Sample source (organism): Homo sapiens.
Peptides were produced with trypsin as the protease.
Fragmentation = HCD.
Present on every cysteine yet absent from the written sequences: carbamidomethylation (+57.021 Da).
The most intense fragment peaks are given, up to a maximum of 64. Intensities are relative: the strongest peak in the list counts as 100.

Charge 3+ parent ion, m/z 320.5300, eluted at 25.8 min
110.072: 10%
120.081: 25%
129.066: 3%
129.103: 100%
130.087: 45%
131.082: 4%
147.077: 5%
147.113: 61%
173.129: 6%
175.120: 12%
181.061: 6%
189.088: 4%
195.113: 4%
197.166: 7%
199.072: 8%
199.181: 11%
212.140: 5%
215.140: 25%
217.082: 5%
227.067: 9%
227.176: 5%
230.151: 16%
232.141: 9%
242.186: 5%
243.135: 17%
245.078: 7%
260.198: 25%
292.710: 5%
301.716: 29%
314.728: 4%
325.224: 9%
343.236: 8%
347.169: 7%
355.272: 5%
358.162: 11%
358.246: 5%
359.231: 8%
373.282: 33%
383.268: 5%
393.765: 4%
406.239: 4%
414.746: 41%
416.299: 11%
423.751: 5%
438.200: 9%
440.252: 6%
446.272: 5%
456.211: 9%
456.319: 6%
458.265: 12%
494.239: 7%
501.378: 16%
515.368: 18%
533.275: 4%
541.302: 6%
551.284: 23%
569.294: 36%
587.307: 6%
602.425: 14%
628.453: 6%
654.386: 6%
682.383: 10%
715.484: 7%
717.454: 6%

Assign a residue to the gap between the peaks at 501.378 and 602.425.
The difference is 101.047, which corresponds to threonine (T), residue mass 101.048.

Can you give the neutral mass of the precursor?
Using (m/z − 1.00728) × 3, the mass is 958.568 Da.

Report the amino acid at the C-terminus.
K = lysine.

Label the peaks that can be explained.
y1 +K = 147.113 | y2 +I = 260.198 | y3 +L = 373.282 | y4 +K = 501.378 | y5 +T = 602.425 | y5^2+ = 301.716 | y6 +D = 717.454 | y6^2+ = 359.231 | y7^2+ +E = 423.751 | b2 +LE = 243.135 | b3 +D = 358.162 | b5 +TK = 587.307 | y1-18 = 129.103 | y1-17 = 130.087 | y2-18 = 242.186 | y3-18 = 355.272 | y5-18^2+ = 292.710 | y7-18^2+ = 414.746 | b5-18 = 569.294 | b6-18 = 682.383 | a2 = 215.140 | internal DT-28 = 189.088 | internal DT-18 = 199.072 | internal LI-28 = 199.181 | internal TK-18 = 212.140 | internal DT = 217.082 | internal ED-18 = 227.067 | internal LI = 227.176 | internal TK = 230.151 | internal ED = 245.078 | internal TKL-18 = 325.224 | internal TKL = 343.236 | internal TKLI = 456.319 | internal DTKL = 458.265

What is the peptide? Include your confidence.
1. LEDTKLIK, probability 90%

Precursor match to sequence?
Calculated m/z 320.5306 implies an error of -1.8 ppm.

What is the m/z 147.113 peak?
The ion y1 gives the peak at m/z 147.113; it corresponds to the last residue (K), charge 1+.

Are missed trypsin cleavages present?
1, after K5.

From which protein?
T-complex protein 1 subunit epsilon (CCT5, P48643), residues 219 to 226.